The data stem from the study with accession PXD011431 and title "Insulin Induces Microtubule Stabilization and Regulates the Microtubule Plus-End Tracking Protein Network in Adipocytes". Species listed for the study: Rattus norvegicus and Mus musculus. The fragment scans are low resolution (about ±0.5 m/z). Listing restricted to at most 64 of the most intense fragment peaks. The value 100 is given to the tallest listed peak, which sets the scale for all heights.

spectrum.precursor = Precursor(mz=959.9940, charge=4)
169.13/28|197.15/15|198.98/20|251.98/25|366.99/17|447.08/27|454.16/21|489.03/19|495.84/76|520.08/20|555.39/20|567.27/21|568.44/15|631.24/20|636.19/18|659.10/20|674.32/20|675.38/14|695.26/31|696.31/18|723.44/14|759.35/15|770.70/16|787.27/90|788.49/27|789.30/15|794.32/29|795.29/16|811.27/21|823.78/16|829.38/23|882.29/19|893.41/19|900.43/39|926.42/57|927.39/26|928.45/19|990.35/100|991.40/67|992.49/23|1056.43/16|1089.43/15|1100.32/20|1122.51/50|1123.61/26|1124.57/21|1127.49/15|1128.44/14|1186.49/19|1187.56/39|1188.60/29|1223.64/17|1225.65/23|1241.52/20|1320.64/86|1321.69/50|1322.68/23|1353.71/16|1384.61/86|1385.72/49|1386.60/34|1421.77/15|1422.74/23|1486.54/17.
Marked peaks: no ion series assigned
Best candidate: not identified
Neutral mass: 3835.947 Da